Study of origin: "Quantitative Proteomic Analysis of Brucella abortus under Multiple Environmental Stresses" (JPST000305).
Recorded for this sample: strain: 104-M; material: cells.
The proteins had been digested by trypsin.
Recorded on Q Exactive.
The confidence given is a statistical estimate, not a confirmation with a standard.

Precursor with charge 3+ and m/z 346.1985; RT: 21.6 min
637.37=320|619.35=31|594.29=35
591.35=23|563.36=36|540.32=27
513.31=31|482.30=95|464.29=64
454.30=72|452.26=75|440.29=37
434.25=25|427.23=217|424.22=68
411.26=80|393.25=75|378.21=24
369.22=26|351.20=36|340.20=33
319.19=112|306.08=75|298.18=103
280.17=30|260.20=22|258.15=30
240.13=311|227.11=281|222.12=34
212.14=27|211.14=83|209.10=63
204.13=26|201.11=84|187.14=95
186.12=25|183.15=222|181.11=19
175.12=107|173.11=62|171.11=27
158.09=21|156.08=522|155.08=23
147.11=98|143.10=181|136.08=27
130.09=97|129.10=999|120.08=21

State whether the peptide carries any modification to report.
No, none to report.

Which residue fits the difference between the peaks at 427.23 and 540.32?
Peak-to-peak difference 113.09; matches leucine or isoleucine (L/I), residue mass 113.08.

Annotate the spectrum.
[(156.08, "y1"), (227.11, "y2"), (340.20, "y3"), (427.23, "y4"), (540.32, "y5"), (637.37, "y6"), (319.19, "y6^2+"), (209.10, "y2-18"), (619.35, "y6-18"), (240.13, "b5-18^2+"), (280.17, "int(PIS-18)"), (298.18, "int(PIS)"), (411.26, "int(PISL)"), (482.30, "int(PISLA)")]

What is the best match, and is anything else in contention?
AAEKPISLAH
Probability correct: 0.99

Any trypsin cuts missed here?
Zero.

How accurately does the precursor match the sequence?
Computed m/z 346.1977, giving +2.3 ppm error.

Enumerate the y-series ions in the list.
y1, y2, y3, y4, y5 and y6.

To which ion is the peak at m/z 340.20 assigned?
m/z 340.20 is identified as y3, representing the last 3 residues (LAH), charge 1+.